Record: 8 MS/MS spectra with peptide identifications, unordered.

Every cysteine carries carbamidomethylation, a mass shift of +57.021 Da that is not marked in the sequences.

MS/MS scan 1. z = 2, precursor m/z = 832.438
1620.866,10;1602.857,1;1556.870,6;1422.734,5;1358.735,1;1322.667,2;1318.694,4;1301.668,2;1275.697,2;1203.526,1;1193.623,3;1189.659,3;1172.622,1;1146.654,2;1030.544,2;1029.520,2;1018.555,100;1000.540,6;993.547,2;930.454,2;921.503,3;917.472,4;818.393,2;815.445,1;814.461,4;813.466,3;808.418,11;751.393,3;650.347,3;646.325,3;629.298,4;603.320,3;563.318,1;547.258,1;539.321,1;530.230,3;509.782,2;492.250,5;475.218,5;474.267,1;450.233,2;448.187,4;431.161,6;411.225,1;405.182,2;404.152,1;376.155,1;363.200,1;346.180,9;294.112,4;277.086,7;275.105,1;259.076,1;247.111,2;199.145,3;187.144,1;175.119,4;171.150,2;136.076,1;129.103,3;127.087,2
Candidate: KNVEYLVVEDAGATR
Reliability: very likely, 90%
Taxon: Enterobacter cloacae
Peak annotations: 175.119 is y1, 917.472 is y9, 1193.623 is y11, 450.233 is y9-H2O^2, 1030.544 is y10, 1322.667 is y12, 818.393 is y8, 136.076 is imm. Y

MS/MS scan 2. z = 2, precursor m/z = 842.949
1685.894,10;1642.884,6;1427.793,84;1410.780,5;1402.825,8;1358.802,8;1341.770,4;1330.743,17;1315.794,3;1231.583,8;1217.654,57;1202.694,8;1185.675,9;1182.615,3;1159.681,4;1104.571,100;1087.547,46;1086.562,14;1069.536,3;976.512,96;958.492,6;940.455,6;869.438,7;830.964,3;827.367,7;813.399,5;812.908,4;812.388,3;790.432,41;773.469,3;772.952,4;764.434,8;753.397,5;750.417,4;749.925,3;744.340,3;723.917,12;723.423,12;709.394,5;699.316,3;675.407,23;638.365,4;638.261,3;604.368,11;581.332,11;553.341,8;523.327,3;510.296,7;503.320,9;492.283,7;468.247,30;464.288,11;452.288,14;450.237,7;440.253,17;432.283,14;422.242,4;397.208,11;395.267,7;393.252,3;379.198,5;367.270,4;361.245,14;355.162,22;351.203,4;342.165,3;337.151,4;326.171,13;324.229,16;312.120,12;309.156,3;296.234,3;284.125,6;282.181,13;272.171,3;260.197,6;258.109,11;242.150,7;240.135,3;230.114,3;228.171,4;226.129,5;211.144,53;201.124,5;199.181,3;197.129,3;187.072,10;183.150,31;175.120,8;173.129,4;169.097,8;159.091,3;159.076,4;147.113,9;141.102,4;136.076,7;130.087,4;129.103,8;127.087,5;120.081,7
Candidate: ADAPLIQWDATAATLK
Reliability: near certain, 99%
Taxon: Enterobacter cloacae
Peak annotations: 1104.571 is y10, 976.512 is y9, 1427.793 is y13, 1217.654 is y11, 211.144 is internal PL, 1087.547 is y10-NH3, 790.432 is y8, 183.150 is internal PL-CO, 468.247 is b5, 675.407 is y7, 355.162 is b4, 440.253 is a5, 1330.743 is y12, 324.229 is internal PLI, 1086.562 is y10-H2O, 432.283 is y4, 452.288 is internal PLIQ, 361.245 is y3, 282.181 is internal APL, 604.368 is y6, 581.332 is b6, 258.109 is b3, 397.208 is internal DAPL, 187.072 is b2, 147.113 is y1, 503.320 is y5, 169.097 is internal AP, 129.103 is y1-H2O, 395.267 is internal APLI, 242.150 is internal IQ, 450.237 is b5-H2O, 284.125 is internal DAP, 260.197 is y2, 709.394 is b7, 753.397 is internal PLIQWD, 638.365 is internal PLIQW, 337.151 is b4-H2O, 141.102 is internal AP-CO, 159.076 is a2, 130.087 is y1-NH3, 230.114 is a3, 159.091 is imm. W, 749.925 is y14^2

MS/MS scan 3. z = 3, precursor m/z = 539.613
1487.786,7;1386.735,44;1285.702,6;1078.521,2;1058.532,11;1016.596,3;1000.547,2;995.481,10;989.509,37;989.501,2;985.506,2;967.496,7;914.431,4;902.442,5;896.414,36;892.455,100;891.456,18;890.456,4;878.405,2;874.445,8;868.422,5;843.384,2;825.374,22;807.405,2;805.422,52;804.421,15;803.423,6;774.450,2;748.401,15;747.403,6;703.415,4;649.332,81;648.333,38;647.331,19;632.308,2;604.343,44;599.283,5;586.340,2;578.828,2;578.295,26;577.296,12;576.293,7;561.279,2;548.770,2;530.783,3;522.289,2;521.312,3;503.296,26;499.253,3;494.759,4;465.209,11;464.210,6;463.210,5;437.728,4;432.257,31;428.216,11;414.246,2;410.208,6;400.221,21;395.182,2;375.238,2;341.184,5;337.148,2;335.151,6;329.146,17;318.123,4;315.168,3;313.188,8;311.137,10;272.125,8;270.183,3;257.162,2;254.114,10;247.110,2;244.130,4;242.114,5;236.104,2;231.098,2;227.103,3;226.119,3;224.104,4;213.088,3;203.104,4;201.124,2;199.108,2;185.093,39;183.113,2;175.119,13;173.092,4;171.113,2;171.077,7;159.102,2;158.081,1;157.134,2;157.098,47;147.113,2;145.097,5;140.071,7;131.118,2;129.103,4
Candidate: ETTERPEAVTAGTVR
Reliability: near certain, 99%
Taxon: Enterobacter cloacae
Peak annotations: 1386.735 is y13, 604.343 is y6, 896.414 is b8-H2O, 432.257 is y4, 503.296 is y5, 825.374 is b7-H2O, 175.119 is y1, 995.481 is b9-H2O, 1487.786 is y14, 1285.702 is y12, 599.283 is b5-H2O, 914.431 is b8, 203.104 is a2, 703.415 is y7, 213.088 is b2-H2O, 231.098 is b2, 843.384 is b7, 548.770 is b10-H2O^2, 257.162 is y2-NH3, 578.828 is y11^2, 375.238 is y3, 414.246 is y4-H2O, 1000.547 is y10, 774.450 is y8

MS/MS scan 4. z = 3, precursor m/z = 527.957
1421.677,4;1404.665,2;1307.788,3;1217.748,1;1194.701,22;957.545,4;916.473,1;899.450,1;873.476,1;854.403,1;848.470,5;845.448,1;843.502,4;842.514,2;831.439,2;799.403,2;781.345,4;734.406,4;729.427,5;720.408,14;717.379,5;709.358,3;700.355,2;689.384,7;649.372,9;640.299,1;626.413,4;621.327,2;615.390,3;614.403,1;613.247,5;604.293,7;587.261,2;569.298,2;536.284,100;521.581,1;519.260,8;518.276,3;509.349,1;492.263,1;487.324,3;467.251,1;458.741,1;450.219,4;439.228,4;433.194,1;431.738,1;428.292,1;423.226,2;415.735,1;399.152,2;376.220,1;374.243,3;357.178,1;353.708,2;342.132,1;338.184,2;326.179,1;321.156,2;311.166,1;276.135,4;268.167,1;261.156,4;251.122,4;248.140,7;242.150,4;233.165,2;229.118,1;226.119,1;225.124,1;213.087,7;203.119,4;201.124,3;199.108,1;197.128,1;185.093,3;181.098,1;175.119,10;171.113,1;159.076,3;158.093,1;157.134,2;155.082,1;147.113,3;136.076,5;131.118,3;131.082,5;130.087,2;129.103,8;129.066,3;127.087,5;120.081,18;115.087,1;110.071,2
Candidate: LQPDEGVDIQILNK
Reliability: very likely, 90%
Peak annotations: 129.103 is y1-H2O, 131.082 is y2^2, 843.502 is y7, 242.150 is b2, 261.156 is y2, 487.324 is y4, 615.390 is y5, 147.113 is y1, 374.243 is y3, 130.087 is y1-NH3, 640.299 is b6, 854.403 is b8, 225.124 is b2-NH3

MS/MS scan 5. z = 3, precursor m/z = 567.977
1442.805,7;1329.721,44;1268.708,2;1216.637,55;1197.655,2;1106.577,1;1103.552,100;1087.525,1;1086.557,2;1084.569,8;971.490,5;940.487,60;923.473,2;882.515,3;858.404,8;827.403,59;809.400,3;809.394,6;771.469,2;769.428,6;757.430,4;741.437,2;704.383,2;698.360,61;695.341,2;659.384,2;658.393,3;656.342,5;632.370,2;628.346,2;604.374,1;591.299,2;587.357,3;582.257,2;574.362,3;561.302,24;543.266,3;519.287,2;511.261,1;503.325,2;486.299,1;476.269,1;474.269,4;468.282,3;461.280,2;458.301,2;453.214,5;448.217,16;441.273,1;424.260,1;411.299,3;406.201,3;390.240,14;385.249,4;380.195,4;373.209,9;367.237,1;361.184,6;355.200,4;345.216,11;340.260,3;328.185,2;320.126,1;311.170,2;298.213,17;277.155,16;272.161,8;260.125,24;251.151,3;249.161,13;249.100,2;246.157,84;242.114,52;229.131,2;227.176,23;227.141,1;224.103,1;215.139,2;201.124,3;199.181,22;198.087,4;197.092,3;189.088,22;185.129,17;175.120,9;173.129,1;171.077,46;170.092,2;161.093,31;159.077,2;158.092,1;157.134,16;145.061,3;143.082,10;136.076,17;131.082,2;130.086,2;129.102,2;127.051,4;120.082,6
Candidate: TSAILLYLEHLSDAR
Reliability: near certain, 99%
Peak annotations: 1103.552 is y9, 246.157 is y2, 698.360 is y6, 940.487 is y8, 827.403 is y7, 1216.637 is y10, 242.114 is b3-H2O, 171.077 is b2-H2O, 1329.721 is y11, 161.093 is a2, 260.125 is b3, 561.302 is y5, 227.176 is internal IL, 199.181 is internal IL-CO, 189.088 is b2, 136.076 is imm. Y, 298.213 is internal AIL, 185.129 is internal AI, 448.217 is y4, 157.134 is internal AI-CO, 277.155 is internal LY, 390.240 is internal LLY, 249.161 is internal LY-CO, 345.216 is a4, 373.209 is b4, 175.120 is y1, 272.161 is internal SAI, 1442.805 is y12, 361.184 is y3, 809.394 is y7-H2O, 453.214 is internal HLSD, 757.430 is y13^2, 355.200 is b4-H2O, 380.195 is internal LEH, 385.249 is internal SAIL, 340.260 is internal ILL, 201.124 is internal LS, 468.282 is b5-H2O, 411.299 is internal AILL, 251.151 is internal HL, 406.201 is internal YLE, 519.287 is internal LYLE, 503.325 is internal ILLY, 159.077 is internal SA, 229.131 is y2-NH3, 131.082 is internal SA-CO, 173.129 is internal LS-CO, 158.092 is y1-NH3

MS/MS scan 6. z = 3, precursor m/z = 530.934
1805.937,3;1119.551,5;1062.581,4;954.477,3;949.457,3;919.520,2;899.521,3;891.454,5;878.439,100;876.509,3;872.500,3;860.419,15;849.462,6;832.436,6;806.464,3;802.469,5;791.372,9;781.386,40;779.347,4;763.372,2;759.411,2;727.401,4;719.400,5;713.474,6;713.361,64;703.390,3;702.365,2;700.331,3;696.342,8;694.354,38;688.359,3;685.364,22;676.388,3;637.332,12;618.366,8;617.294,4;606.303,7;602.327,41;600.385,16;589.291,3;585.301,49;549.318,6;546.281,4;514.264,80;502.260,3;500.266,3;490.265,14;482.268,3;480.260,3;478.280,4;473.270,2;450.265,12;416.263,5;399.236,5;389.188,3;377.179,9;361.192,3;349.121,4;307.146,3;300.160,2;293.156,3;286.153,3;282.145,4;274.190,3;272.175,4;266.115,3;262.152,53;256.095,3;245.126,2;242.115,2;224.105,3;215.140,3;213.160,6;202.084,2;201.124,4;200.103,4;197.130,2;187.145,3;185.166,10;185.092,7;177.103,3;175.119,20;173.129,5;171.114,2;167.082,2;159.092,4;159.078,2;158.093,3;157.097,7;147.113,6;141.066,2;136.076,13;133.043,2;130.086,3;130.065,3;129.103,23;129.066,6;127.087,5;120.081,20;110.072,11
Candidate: RELDAQPSGFLDSR
Reliability: near certain, 99%
Peak annotations: 878.439 is y8, 514.264 is b4, 713.361 is b6, 262.152 is y2, 585.301 is b5, 781.386 is y7, 694.354 is y6, 685.364 is a6, 175.119 is y1, 120.081 is imm. F, 490.265 is y4, 637.332 is y5, 377.179 is y3, 185.092 is internal PS, 157.097 is internal PS-CO, 399.236 is b3, 617.294 is internal PSGFLD, 200.103 is internal AQ, 286.153 is b2, 700.331 is b13-NH3^2, 224.105 is internal PSG-H2O, 158.093 is y1-NH3, 293.156 is b5^2, 763.372 is y7-H2O, 245.126 is y2-NH3, 242.115 is internal PSG, 167.082 is internal PS-H2O

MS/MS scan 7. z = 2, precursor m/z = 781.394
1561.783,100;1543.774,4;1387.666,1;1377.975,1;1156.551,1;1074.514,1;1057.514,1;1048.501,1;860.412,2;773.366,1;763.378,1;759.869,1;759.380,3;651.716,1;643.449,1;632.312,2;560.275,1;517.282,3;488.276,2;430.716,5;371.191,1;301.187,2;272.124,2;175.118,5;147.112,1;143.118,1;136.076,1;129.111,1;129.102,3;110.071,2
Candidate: TSTVVVDLDDRGER
Reliability: very likely, 90%
Taxon: Enterobacter cloacae
Peak annotations: 1561.783 is precursor, 430.716 is y7^2, 175.118 is y1, 517.282 is y4, 272.124 is b3-H2O, 632.312 is y5, 860.412 is y7, 488.276 is b5, 1387.666 is b13, 1074.514 is y9, 129.111 is imm. R, 1156.551 is y10-NH3, 371.191 is b4-H2O

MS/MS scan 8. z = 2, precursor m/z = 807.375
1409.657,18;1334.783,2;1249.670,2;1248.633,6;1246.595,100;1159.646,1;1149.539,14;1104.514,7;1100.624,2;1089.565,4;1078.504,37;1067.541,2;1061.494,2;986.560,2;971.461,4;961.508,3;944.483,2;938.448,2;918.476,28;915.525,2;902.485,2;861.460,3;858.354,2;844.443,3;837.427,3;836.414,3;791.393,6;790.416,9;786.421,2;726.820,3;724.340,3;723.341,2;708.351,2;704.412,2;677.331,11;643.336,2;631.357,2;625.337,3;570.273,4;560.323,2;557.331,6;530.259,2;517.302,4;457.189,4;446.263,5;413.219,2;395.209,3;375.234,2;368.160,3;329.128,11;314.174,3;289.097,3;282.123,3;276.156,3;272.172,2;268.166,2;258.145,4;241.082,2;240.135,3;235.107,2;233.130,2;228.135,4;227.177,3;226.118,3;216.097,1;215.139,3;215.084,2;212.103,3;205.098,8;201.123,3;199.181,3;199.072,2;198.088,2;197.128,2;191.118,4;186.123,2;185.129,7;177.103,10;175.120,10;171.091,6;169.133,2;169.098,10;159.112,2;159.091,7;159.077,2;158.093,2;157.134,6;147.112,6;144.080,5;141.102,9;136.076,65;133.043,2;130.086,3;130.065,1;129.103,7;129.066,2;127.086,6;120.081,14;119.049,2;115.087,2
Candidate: GFYPACGALCAGIEK
Reliability: near certain, 99%
Peak annotations: 1246.595 is y12, 136.076 is imm. Y, 1078.504 is y10, 918.476 is y9, 1409.657 is y13, 120.081 is imm. F, 1149.539 is y11, 677.331 is y6, 329.128 is internal PAC, 177.103 is a2, 169.098 is internal PA, 790.416 is y7, 141.102 is internal PA-CO, 205.098 is b2, 185.129 is internal AL, 129.103 is y1-H2O, 157.134 is internal AL-CO, 147.112 is y1, 446.263 is y4, 457.189 is internal PACGA, 570.273 is internal PACGAL, 517.302 is y5, 258.145 is y2-H2O, 276.156 is y2, 368.160 is b3, 130.086 is y1-NH3, 289.097 is internal ACG, 861.460 is y8, 129.066 is internal GA, 133.043 is imm. C(cam)

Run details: The sample derives from Enterobacter cloacae. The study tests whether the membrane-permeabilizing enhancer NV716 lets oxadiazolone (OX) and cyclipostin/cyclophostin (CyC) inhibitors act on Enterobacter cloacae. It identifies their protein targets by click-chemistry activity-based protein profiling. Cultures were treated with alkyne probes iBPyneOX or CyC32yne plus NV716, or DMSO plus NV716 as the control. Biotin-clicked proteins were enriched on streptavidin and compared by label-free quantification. Digestion protease: trypsin. Run on Q Exactive Plus. The peak lists were processed by MaxQuant, which moves fragments of known charge to their 1+ m/z.